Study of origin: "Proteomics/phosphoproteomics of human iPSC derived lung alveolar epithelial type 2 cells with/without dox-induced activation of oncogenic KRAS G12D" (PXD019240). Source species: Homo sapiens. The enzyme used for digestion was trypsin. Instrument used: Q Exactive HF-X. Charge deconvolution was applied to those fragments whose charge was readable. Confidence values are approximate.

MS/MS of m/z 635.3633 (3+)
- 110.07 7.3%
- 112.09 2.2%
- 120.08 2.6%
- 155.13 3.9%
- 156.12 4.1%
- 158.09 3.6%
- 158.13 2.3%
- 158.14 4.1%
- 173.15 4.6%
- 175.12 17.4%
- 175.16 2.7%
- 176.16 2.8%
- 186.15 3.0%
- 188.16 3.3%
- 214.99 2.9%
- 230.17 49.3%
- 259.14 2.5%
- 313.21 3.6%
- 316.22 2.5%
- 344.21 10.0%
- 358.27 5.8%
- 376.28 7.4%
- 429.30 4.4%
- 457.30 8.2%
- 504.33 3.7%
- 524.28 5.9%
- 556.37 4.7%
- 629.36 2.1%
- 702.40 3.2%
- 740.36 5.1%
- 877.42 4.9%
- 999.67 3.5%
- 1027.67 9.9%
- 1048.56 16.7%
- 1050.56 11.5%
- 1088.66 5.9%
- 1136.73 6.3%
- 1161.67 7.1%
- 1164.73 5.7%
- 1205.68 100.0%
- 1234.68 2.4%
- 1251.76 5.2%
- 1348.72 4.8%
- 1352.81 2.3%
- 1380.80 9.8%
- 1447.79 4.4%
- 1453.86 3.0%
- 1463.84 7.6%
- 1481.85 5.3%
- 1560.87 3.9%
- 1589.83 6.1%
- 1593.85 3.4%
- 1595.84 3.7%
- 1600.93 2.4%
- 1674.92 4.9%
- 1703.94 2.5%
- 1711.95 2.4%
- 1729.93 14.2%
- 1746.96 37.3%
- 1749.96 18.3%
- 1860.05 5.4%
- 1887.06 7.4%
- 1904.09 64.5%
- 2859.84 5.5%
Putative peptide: [+229.1629]-NLVNK[+229.1629]HSETFTR - 99%
Mods: a TMT 6/10/11-plex tag on the N-terminus and a TMT 6/10/11-plex tag on K5
Molecular formula: C78[13C]8H140N22[15N]2O24
Monoisotopic mass: 1903.0681 Da
Mass error: -0.0 ppm
Matched intensity: 47%
Cleavages seen: 10 of 11
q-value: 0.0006
Order not fixed by the main ion series: F10-T11
Assigned peaks: 110.07 is Imm-H, 112.09 is Imm-R-NH3, 120.08 is Imm-F, 158.09 is y1-NH3, 175.12 is y1, 230.17 is intact tag, 259.14 is y2-NH3, 316.22 is a1, 344.21 is b1, 429.30 is a2, 457.30 is b2, 524.28 is y4, 556.37 is b3, 629.36 is precursor-H2O 3+, 740.36 is y6, 877.42 is y7, 999.67 is a5, 1027.67 is b5, 1136.73 is a6, 1164.73 is b6, 1234.68 is y8, 1251.76 is b7, 1348.72 is y9, 1352.81 is a8, 1380.80 is b8, 1447.79 is y10, 1453.86 is a9, 1463.84 is b9-H2O, 1481.85 is b9, 1560.87 is y11, 1711.95 is b11-H2O, 1904.09 is precursor